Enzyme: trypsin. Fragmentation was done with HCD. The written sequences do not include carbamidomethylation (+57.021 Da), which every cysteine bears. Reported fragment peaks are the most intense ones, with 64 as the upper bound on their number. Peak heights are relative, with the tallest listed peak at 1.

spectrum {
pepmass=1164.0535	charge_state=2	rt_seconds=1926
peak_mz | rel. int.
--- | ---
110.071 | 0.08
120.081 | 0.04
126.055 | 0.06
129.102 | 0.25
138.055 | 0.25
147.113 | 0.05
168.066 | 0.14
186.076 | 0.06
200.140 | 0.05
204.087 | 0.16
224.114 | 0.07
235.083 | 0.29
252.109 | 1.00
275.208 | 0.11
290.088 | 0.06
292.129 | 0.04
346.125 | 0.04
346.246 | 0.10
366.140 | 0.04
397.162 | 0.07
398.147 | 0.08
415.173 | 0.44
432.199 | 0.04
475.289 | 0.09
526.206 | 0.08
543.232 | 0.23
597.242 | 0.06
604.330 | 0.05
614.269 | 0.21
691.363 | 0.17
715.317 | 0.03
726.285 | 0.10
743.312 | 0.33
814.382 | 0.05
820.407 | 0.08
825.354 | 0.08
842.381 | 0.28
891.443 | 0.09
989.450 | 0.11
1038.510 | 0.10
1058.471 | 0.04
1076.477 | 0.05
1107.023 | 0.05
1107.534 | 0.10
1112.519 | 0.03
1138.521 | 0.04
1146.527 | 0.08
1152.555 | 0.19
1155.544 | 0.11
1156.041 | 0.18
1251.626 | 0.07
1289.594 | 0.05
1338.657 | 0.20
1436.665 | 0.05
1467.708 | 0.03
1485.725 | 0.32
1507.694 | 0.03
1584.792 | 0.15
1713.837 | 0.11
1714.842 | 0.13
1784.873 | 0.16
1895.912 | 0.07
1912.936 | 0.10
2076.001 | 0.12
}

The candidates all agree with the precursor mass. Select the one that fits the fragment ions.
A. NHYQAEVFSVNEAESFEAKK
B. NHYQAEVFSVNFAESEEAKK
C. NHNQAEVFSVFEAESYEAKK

Selected: B, NHYQAEVFSVNFAESEEAKK.

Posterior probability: 0.99
Matched peaks: 110.071 H immonium; 120.081 F immonium; 129.102 y1-H2O; 147.113 y1; 200.140 int. AK; 224.114 a2; 235.083 b2-NH3; 252.109 b2; 275.208 y2; 292.129 int. YQ; 346.125 int. ESE; 346.246 y3; 397.162 b3-H2O; 398.147 b3-NH3; 415.173 b3; 475.289 y4; 526.206 b4-NH3; 543.232 b4; 597.242 b5-NH3; 604.330 y5; 614.269 b5; 691.363 y6; 715.317 a6; 726.285 b6-NH3; 743.312 b6; 814.382 a7; 820.407 y7; 825.354 b7-NH3; 842.381 b7; 891.443 y8; 989.450 b8; 1038.510 y9; 1058.471 b9-H2O; 1076.477 b9; 1107.023 y19²⁺; 1107.534 y19²⁺+i; 1152.555 y10; 1155.544 precursor-NH3²⁺; 1156.041 precursor-NH3²⁺+i; 1251.626 y11; 1289.594 b11; 1338.657 y12; 1436.665 b12; 1467.708 y13-H2O; 1485.725 y13; 1507.694 b13; 1584.792 y14; 1713.837 y15; 1714.842 y15+i; 1784.873 y16; 1895.912 y17-NH3; 1912.936 y17; 2076.001 y18